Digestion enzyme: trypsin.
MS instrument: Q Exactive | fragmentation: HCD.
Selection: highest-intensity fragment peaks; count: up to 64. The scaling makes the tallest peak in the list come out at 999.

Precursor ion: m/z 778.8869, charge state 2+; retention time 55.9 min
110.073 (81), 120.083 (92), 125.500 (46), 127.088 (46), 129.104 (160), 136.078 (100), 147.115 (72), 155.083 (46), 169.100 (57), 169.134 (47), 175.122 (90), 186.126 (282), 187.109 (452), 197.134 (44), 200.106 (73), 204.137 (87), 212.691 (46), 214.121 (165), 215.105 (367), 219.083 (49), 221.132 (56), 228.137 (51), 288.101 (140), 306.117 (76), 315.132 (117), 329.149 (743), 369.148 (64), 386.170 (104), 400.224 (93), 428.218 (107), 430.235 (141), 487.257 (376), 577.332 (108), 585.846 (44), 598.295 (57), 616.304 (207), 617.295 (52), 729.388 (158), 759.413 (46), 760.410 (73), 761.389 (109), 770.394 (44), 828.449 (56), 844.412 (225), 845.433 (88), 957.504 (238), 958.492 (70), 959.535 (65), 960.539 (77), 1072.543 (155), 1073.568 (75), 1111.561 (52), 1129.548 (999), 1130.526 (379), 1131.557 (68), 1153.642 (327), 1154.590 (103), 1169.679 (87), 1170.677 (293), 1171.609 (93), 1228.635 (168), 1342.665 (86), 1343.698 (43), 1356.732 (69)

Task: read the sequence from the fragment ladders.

A neutral mass of 1555.759 Da follows from the precursor at m/z 778.8869 with charge 2+.

y series read C-terminus first; origin at water plus a proton (19.018):
y1 147.115: +128.097 = K
y2 204.137: +57.022 = G
y4 430.235: +226.098 = perhaps E + P (order unknown)
y5 487.257: +57.022 = G
y6 616.304: +129.047 = E
y7 729.388: +113.084 = L/I
y8 844.412: +115.024 = D
y9 957.504: +113.092 = L/I
y11 1129.548: +172.044 = perhaps D + G (order unknown)
y13 1342.665: +213.117 = perhaps G + R, or N + V (order unknown)
End of the y ladder to MH+: 214.10 = perhaps D + V (order unknown)

b series, N-terminal residue first, counted from a proton (1.007):
b2 215.105: +214.098 = perhaps D + V (order unknown)
b3 329.149: +114.044 = N
b4 428.218: +99.069 = V

From these steps alone: {214.098}NV{172.044}LDLEG{226.098}GK. Read L as L or I.

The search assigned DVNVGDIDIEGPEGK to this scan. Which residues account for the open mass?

DV accounts for the 214.098 gap (calc. 214.095).
GD accounts for the 172.044 gap (calc. 172.048).
PE accounts for the 226.098 gap (calc. 226.095).
The peptide's calculated mass is 1555.737 Da.

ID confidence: 0.99
Annotation: {"147.115": "y1", "204.137": "y2", "430.235": "y4", "487.257": "y5", "616.304": "y6", "729.388": "y7", "844.412": "y8", "957.504": "y9", "1129.548": "y11", "1342.665": "y13", "215.105": "b2", "329.149": "b3", "428.218": "b4", "129.104": "y1-H2O", "186.126": "y2-H2O", "598.295": "y6-H2O", "187.109": "a2", "400.224": "a4", "127.088": "GP-CO internal", "155.083": "GP internal", "214.121": "VN internal", "386.170": "NVGD internal"}